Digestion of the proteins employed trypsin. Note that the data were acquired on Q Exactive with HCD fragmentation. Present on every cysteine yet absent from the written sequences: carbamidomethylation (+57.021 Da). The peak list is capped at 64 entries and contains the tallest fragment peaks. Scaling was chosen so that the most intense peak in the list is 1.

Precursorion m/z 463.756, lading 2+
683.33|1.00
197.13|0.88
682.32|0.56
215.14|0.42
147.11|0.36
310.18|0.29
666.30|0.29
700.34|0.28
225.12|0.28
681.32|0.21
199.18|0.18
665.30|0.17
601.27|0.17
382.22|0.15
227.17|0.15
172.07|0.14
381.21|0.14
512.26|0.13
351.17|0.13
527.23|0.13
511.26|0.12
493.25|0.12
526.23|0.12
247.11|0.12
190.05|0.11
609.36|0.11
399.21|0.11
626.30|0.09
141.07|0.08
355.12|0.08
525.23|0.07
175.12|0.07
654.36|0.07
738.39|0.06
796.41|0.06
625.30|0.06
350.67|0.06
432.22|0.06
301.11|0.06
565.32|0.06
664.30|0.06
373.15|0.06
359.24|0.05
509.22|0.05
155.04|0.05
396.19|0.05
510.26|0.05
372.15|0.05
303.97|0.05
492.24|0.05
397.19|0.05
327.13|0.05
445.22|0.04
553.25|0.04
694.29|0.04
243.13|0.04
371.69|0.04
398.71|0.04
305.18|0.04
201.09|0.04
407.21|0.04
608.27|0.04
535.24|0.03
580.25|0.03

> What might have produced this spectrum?
LLVSDHSR (98%)

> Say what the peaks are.
y6-H2O 682.32, y6 700.34, a2 199.18, y5 601.27, b2 227.17, y3 399.21, y1 175.12, y6 2+ 350.67, y7 2+ 407.21

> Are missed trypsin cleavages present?
None present.

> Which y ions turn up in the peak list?
y1, y3, y5, y6 and y7.

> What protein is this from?
Acyl-coenzyme A synthetase ACSM1, mitochondrial (ACSM1, Q9BEA2), residues 186 to 193.

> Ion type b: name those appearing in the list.
b2.